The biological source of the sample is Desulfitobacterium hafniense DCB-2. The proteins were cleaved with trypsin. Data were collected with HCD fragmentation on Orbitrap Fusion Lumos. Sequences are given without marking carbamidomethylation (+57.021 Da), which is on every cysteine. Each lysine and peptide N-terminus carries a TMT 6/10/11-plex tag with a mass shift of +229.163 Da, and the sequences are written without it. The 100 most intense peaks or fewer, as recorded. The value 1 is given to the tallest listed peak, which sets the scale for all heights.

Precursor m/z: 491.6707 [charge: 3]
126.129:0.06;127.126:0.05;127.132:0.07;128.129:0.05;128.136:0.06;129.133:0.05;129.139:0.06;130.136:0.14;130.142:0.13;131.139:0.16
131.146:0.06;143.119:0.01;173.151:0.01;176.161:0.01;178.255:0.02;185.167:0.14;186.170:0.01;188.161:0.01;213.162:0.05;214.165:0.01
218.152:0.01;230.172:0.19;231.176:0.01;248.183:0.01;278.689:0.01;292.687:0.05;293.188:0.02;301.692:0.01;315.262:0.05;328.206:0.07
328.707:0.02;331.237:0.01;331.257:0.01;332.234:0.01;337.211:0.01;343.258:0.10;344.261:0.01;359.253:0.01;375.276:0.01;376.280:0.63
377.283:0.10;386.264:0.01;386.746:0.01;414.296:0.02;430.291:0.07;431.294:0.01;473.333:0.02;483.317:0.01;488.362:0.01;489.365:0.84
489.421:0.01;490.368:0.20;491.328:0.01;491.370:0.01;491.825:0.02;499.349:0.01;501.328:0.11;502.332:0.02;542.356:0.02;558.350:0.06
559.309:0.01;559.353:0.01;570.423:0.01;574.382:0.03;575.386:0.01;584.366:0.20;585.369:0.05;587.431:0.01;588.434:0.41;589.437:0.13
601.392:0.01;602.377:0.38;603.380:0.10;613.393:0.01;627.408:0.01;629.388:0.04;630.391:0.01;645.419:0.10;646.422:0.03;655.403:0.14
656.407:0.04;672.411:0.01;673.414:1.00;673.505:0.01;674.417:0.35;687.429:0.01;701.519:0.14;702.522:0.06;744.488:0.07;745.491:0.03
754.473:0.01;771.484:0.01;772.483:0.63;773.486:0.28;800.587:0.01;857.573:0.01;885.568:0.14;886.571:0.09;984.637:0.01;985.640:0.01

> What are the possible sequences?
ISATAVLVIK
Probability correct: 0.99

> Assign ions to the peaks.
126.13 -> reporter ion, 127.13 -> reporter ion, 127.13 -> reporter ion, 128.13 -> reporter ion, 128.14 -> reporter ion, 129.13 -> reporter ion, 129.14 -> reporter ion, 130.14 -> reporter ion, 130.14 -> reporter ion, 131.14 -> reporter ion, 131.15 -> reporter ion, 185.17 -> internal-VL-CO, 186.17 -> internal-VL-CO iso1, 213.16 -> internal-VL, 214.17 -> internal-VL iso1, 230.17 -> whole tag, 231.18 -> whole tag iso1, 315.26 -> a1, 343.26 -> b1, 344.26 -> b1 iso1, 359.25 -> y1-NH3, 376.28 -> y1, 377.28 -> y1 iso1, 430.29 -> b2, 431.29 -> b2 iso1, 473.33 -> a3, 483.32 -> b3-H2O, 489.37 -> y2, 490.37 -> y2 iso1, 491.37 -> y2 iso2, 501.33 -> b3, 502.33 -> b3 iso1, 570.42 -> y3-H2O, 574.38 -> a4, 575.39 -> a4 iso1, 584.37 -> b4-H2O, 585.37 -> b4-H2O iso1, 588.43 -> y3, 589.44 -> y3 iso1, 602.38 -> b4, 603.38 -> b4 iso1, 645.42 -> a5, 646.42 -> a5 iso1, 655.40 -> b5-H2O, 656.41 -> b5-H2O iso1, 673.41 -> b5, 674.42 -> b5 iso1, 701.52 -> y4, 702.52 -> y4 iso1, 744.49 -> a6, 745.49 -> a6 iso1, 754.47 -> b6-H2O, 772.48 -> b6, 773.49 -> b6 iso1, 800.59 -> y5, 857.57 -> a7, 885.57 -> b7, 886.57 -> b7 iso1, 984.64 -> b8, 985.64 -> b8 iso1

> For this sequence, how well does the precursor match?
m/z (calc) = 491.6654; error = +10.8 ppm.